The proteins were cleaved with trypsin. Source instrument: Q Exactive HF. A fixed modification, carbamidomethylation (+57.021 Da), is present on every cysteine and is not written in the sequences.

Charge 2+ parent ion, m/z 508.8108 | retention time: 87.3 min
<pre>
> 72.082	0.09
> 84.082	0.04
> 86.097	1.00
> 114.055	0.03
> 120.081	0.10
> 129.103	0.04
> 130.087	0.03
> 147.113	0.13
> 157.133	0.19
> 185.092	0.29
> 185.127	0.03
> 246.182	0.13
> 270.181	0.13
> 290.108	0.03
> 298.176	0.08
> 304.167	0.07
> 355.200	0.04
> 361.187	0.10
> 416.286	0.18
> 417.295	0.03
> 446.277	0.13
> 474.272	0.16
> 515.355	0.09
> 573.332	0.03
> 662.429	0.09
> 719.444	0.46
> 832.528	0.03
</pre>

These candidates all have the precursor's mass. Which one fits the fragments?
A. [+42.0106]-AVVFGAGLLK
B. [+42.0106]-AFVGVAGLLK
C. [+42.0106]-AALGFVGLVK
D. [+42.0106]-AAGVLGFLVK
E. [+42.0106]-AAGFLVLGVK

Option C, [+42.0106]-AALGFVGLVK. Matches among the b and y ions: 2 for A, 2 for B, 11 for C, 5 for D and 7 for E.

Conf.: 99%
Fragment matches:
147.113: y1
246.182: y2
416.286: y4
515.355: y5
662.429: y6
719.444: y7
832.528: y8
114.055: b1
185.092: b2
298.176: b3
355.200: b4
129.103: y1-H2O
130.087: y1-NH3
270.181: a3
157.133: internal AL-CO
185.127: internal AL
304.167: internal GFV
361.187: internal GFVG
72.082: immonium V
84.082: immonium K-NH3
86.097: immonium L/I
120.081: immonium F